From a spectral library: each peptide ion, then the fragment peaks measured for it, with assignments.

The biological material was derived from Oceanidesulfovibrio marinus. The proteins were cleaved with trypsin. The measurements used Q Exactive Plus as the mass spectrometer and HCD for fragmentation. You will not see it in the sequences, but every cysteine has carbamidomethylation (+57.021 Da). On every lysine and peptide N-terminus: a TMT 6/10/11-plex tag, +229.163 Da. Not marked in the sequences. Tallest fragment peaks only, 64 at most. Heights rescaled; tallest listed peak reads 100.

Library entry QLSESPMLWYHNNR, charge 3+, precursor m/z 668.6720
1. (102.055 : 8.1) E immonium
2. (110.071 : 22.7) H immonium
3. (120.081 : 7.8)
4. (136.076 : 18.9) Y immonium
5. (141.102 : 5.2)
6. (153.102 : 5.2)
7. (156.077 : 16.9)
8. (159.091 : 100.0) W immonium
9. (175.119 : 24.1) y1
10. (199.071 : 10.4) internal-SE-H2O
11. (201.105 : 10.8) internal-PM-CO
12. (217.081 : 6.4) internal-SE
13. (229.101 : 20.5) internal-PM
14. (230.170 : 30.1) cleaved tag
15. (248.180 : 8.3)
16. (270.635 : 27.8) y4++
17. (279.676 : 4.9)
18. (289.161 : 8.3) y2
19. (300.170 : 5.2) internal-LW
20. (301.129 : 5.6) internal-YH
21. (335.191 : 6.0)
22. (342.184 : 8.5) internal-PML
23. (352.166 : 17.3) y5++
24. (358.228 : 18.0) b1
25. (359.027 : 11.8)
26. (361.025 : 11.5)
27. (376.275 : 21.3)
28. (378.707 : 34.2)
29. (387.712 : 11.9)
30. (403.204 : 29.8) y3
31. (423.811 : 5.6)
32. (427.234 : 17.8)
33. (436.239 : 12.5)
34. (436.693 : 14.1) y6-NH3++
35. (445.206 : 16.4) y6++
36. (471.312 : 22.7) b2
37. (473.328 : 27.5)
38. (501.750 : 12.3) y7++
39. (523.236 : 8.0) y4-NH3
40. (540.263 : 72.2) y4
41. (544.365 : 9.0)
42. (558.344 : 14.7) b3
43. (615.795 : 8.7) y9++
44. (635.372 : 5.4)
45. (636.375 : 24.8)
46. (637.369 : 78.3)
47. (651.341 : 5.6)
48. (659.396 : 4.9) a4
49. (686.300 : 7.2) y5-NH3
50. (687.386 : 38.5) b4
51. (703.326 : 80.7) y5
52. (720.379 : 5.9)
53. (746.422 : 5.7) a5
54. (756.408 : 43.3) b5-H2O
55. (759.409 : 7.0)
56. (774.418 : 74.7) b5
57. (872.383 : 5.2) y6-NH3
58. (889.405 : 75.3) y6
59. (923.533 : 22.0)
60. (974.515 : 6.8) a7
61. (1002.504 : 75.7) b7
62. (1115.596 : 28.9) b8
63. (1133.529 : 9.7) y8
64. (1230.579 : 8.3) y9
Reliability: 0.99

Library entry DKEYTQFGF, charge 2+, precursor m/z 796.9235
1. (101.071 : 2.6) Q immonium
2. (110.072 : 4.0)
3. (120.081 : 9.6) F immonium
4. (166.086 : 3.8) y1
5. (173.149 : 2.5)
6. (175.119 : 4.2)
7. (176.160 : 2.4)
8. (205.097 : 4.0) y2-H2O
9. (223.108 : 5.0) y2
10. (230.170 : 24.5) cleaved tag
11. (248.181 : 10.4)
12. (283.139 : 2.5)
13. (288.202 : 2.4)
14. (344.213 : 4.1)
15. (345.197 : 7.3) b1
16. (370.176 : 2.6) y3
17. (376.275 : 10.2)
18. (416.252 : 5.4)
19. (433.297 : 4.3)
20. (447.312 : 3.1)
21. (483.786 : 2.4)
22. (497.784 : 5.6) b4++
23. (507.276 : 3.7)
24. (534.306 : 2.3)
25. (539.300 : 2.6) b5-H2O++
26. (548.308 : 9.5) b5++
27. (556.821 : 3.6)
28. (590.323 : 2.9)
29. (591.369 : 3.2)
30. (598.340 : 12.7)
31. (599.836 : 2.4)
32. (603.332 : 6.8) b6-H2O++
33. (611.836 : 4.1)
34. (612.337 : 45.3) b6++
35. (615.377 : 2.5)
36. (620.360 : 7.3)
37. (671.874 : 11.2)
38. (674.441 : 3.1)
39. (684.408 : 6.0)
40. (685.871 : 19.0) b7++
41. (714.383 : 16.4) b8++
42. (723.386 : 5.7)
43. (725.916 : 4.0)
44. (733.451 : 10.6)
45. (770.438 : 5.2)
46. (770.768 : 2.2)
47. (775.416 : 2.6)
48. (775.779 : 7.9)
49. (776.111 : 95.2)
50. (776.445 : 100.0)
51. (776.778 : 22.7)
52. (787.914 : 5.4) precursor-H2O++
53. (788.411 : 9.2) precursor-NH3++
54. (815.944 : 3.2)
55. (831.498 : 2.6) b3
56. (876.500 : 3.5)
57. (1044.588 : 3.6)
58. (1084.605 : 2.7)
59. (1085.100 : 4.6)
60. (1095.615 : 2.4) b5
61. (1223.663 : 2.8) b6
62. (1248.640 : 2.3) y8
63. (1435.717 : 4.6)
64. (1438.718 : 3.0)
Reliability: 0.99

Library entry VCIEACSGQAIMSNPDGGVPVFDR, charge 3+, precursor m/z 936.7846
1. (101.071 : 4.2) Q immonium
2. (104.053 : 4.7) M immonium
3. (133.043 : 7.7) C(cam) immonium
4. (145.060 : 7.2) internal-SG
5. (157.133 : 3.8)
6. (162.087 : 7.3)
7. (175.119 : 28.5) y1
8. (186.087 : 6.0) internal-GQ
9. (200.102 : 3.7) internal-QA
10. (213.087 : 5.9) internal-PD
11. (217.137 : 4.2)
12. (230.170 : 4.7) cleaved tag
13. (257.124 : 4.8) internal-GQA
14. (273.119 : 23.3) y2-NH3
15. (290.145 : 7.3) y2
16. (327.129 : 10.0) internal-NPD
17. (329.238 : 5.1) b1
18. (344.156 : 5.2) internal-SGQA
19. (366.201 : 5.6)
20. (398.203 : 10.4)
21. (401.719 : 13.4)
22. (410.233 : 6.0)
23. (426.197 : 8.7) internal-PDGGV
24. (430.285 : 4.5)
25. (433.149 : 8.9) internal-CSGQ
26. (436.230 : 8.6)
27. (437.213 : 15.6) y3
28. (470.741 : 6.2)
29. (479.746 : 17.5)
30. (481.735 : 7.9)
31. (489.268 : 4.9) b2
32. (504.186 : 5.7)
33. (508.276 : 4.3)
34. (525.251 : 7.0)
35. (529.766 : 10.7) y10++
36. (544.756 : 13.1)
37. (553.270 : 4.3)
38. (553.764 : 4.1)
39. (562.275 : 6.7)
40. (563.281 : 6.7)
41. (569.761 : 5.1)
42. (602.352 : 11.0) b3
43. (608.785 : 5.2)
44. (616.307 : 4.3) y5-NH3
45. (617.791 : 9.5)
46. (633.335 : 79.6) y5
47. (644.304 : 6.1)
48. (653.309 : 100.0)
49. (709.851 : 4.2)
50. (731.395 : 24.1) b4
51. (789.424 : 4.2) y7
52. (802.432 : 28.4) b5
53. (846.446 : 33.9) y8
54. (961.472 : 8.3) y9
55. (962.463 : 29.7) b6
56. (1049.495 : 7.4) b7
57. (1058.525 : 59.9) y10
58. (1106.516 : 7.6) b8
59. (1172.568 : 9.9) y11
60. (1234.575 : 11.0) b9
61. (1259.599 : 17.2) y12
62. (1305.612 : 17.9) b10
63. (1390.640 : 13.5) y13
64. (1418.694 : 9.6) b11
Reliability: 0.99

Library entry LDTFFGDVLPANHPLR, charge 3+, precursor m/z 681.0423
1. (102.055 : 7.7)
2. (104.053 : 8.4)
3. (110.071 : 32.0) H immonium
4. (120.081 : 91.5) F immonium
5. (133.043 : 6.4)
6. (136.076 : 38.5)
7. (167.055 : 6.7)
8. (169.097 : 7.5) internal-PA
9. (175.119 : 23.2) y1
10. (183.149 : 7.2) internal-LP-CO
11. (201.123 : 8.8)
12. (211.144 : 9.8) internal-LP
13. (212.103 : 5.9)
14. (225.043 : 11.7)
15. (227.102 : 6.8)
16. (229.117 : 11.0)
17. (230.170 : 45.4) cleaved tag
18. (239.094 : 14.9)
19. (248.180 : 23.1)
20. (263.138 : 7.9)
21. (299.061 : 6.3)
22. (320.124 : 16.0) internal-FGD
23. (327.129 : 8.6)
24. (343.253 : 9.0) b1
25. (358.229 : 16.9)
26. (376.275 : 40.0)
27. (385.254 : 18.3) y3
28. (402.255 : 9.7)
29. (402.727 : 38.4) y7++
30. (408.712 : 5.8)
31. (458.280 : 6.2) b2
32. (468.264 : 12.0)
33. (471.313 : 6.6)
34. (473.327 : 6.8)
35. (505.318 : 6.3)
36. (522.313 : 6.0) y4
37. (559.328 : 9.1) b3
38. (568.301 : 7.8)
39. (581.350 : 11.6)
40. (599.277 : 8.0)
41. (605.368 : 6.6)
42. (620.350 : 7.5)
43. (624.859 : 29.7)
44. (653.454 : 6.5)
45. (675.022 : 6.5)
46. (690.367 : 7.3) y6-NH3
47. (706.397 : 44.9) b4
48. (753.333 : 8.5)
49. (774.955 : 6.4)
50. (785.435 : 6.6)
51. (787.419 : 7.0) y7-NH3
52. (804.447 : 100.0) y7
53. (853.464 : 6.0) b5
54. (882.376 : 8.1)
55. (917.540 : 12.8)
56. (940.479 : 6.4)
57. (959.520 : 11.2)
58. (960.526 : 14.3)
59. (1004.571 : 8.0)
60. (1025.513 : 56.6) b7
61. (1124.580 : 19.9) b8
62. (1203.676 : 10.7)
63. (1204.665 : 8.5)
64. (1237.671 : 6.4) b9
Reliability: 0.99